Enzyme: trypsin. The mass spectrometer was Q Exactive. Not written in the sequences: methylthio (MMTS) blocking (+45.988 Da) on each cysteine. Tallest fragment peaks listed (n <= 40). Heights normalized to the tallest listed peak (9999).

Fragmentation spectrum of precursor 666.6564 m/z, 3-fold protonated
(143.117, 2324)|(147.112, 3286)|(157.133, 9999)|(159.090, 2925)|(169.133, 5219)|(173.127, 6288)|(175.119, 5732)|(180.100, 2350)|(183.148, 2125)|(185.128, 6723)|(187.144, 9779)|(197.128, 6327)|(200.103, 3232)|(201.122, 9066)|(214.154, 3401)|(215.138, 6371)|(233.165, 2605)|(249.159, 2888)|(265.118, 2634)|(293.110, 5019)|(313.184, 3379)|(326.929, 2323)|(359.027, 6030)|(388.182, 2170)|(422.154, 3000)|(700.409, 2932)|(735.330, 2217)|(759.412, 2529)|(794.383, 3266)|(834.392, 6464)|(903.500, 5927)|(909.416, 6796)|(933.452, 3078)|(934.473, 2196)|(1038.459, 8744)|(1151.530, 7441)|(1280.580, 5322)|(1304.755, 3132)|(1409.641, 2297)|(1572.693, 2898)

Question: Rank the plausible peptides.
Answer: LAQLYEELEDLQECKK, confident

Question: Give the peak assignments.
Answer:
y1	147.11
a2	157.13
b2	185.13
b3	313.18
int(YEE)	422.15
y6	794.38
y13-H2O(2+)	834.39
y7	909.42
y8	1038.46
y9	1151.53
y10	1280.58
y11	1409.64
y12	1572.69

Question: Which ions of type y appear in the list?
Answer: y1, y6, y7, y8, y9, y10, y11 and y12.

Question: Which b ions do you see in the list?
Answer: b2 and b3.